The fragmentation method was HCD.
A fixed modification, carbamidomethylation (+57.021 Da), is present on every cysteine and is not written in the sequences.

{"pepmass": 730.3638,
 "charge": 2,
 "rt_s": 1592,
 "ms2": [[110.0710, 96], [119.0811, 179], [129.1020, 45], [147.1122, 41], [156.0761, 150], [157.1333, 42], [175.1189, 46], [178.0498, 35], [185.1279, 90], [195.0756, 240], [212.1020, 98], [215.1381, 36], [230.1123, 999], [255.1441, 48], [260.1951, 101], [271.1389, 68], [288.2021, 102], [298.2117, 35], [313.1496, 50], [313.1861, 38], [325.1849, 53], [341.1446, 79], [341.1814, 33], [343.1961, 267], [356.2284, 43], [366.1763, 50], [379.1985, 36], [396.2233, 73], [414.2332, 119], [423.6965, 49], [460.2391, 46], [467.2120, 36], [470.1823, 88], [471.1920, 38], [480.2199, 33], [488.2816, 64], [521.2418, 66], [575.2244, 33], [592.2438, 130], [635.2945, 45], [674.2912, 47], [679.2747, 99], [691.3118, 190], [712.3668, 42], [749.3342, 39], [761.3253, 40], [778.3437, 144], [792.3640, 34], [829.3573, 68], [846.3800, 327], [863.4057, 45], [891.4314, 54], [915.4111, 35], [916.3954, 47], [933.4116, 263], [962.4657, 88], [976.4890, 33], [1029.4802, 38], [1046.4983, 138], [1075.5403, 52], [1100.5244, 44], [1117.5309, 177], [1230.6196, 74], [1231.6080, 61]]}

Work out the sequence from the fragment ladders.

Given a precursor m/z of 730.3638 and a charge of 2+, the neutral mass equals 1458.713 Da.

Reading from the C-terminal end, the y series starts at water plus a proton (19.018):
y1 156.0761: +137.0583 = H
y2 255.1441: +99.0680 = V
y4 521.2418: +266.0977 = a gap, perhaps E + H
y5 635.2945: +114.0527 = N
y6 749.3342: +114.0397 = N
y7 846.3800: +97.0458 = P
y8 933.4116: +87.0316 = S
y9 1046.4983: +113.0867 = L/I
y10 1117.5309: +71.0326 = A
y11 1230.6196: +113.0887 = L/I
Going from the last y ion to the whole peptide (MH+): 229.10 = a gap, perhaps Q + T

Take a proton (1.007) as the start and read the b series from the N-terminus:
b2 230.1123: +229.1050 = a gap, perhaps Q + T
b3 343.1961: +113.0838 = L/I
b4 414.2332: +71.0371 = A

From these steps alone: {229.1050}LALSPNN{266.0977}VH. I and L are not distinguished.

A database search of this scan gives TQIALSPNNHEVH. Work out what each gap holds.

Gap 229.1050 -> TQ (229.106)
Gap 266.0977 -> HE (266.102)
Whole peptide: calculated 1458.722 Da, measured 1458.713.

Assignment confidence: 99%
Peak labels: y1 +H 156.0761, y2 +V 255.1441, y4 +HE 521.2418, y5 +N 635.2945, y6 +N 749.3342, y7 +P 846.3800, y7²⁺ 423.6965, y8 +S 933.4116, y8²⁺ 467.2120, y9 +L 1046.4983, y10 +A 1117.5309, y11 +I 1230.6196, b2 +TQ 230.1123, b3 +I 343.1961, b4 +A 414.2332, y3-H2O 366.1763, y7-NH3 829.3573, y8-H2O 915.4111, y8-NH3 916.3954, y9-NH3 1029.4802, b2-H2O 212.1020, b3-H2O 325.1849, b4-H2O 396.2233, internal-IA-CO 157.1333, internal-IA 185.1279, internal-IAL 298.2117, internal-QIA 313.1861, internal-NHEV 480.2199, internal-PNNHE 592.2438, internal-PNNHEV 691.3118, Imm-H 110.0710